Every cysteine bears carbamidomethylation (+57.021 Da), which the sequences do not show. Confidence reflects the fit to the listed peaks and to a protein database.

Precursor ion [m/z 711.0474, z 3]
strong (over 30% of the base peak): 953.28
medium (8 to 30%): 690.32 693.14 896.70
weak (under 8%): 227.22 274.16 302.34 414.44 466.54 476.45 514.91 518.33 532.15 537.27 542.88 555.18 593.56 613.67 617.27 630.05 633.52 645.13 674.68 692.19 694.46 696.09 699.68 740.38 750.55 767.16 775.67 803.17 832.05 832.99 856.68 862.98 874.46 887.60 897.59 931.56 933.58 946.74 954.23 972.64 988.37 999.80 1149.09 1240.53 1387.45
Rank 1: [Delta:H(2)C(2)]-TVLELQYVLDKLGDDEVR - 75% or another sequence or form - 25%
Neutral mass: 2130.120 Da
Fragment ions: y8 2+ = 466.54 | y9-H2O 2+ = 514.91 | y5 = 633.52 | y6 = 690.32 | y13 2+ = 775.67 | y14 2+ = 832.05 | y15-H2O 2+ = 887.60 | y15 2+ = 896.70 | y8 = 931.56 | y16 2+ = 953.28 | b8 = 972.64

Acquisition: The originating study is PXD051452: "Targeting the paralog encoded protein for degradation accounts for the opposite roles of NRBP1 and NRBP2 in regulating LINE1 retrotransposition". Origin (species): Homo sapiens. Digestion: trypsin. MS2 resolution: low (0.5 m/z tolerance).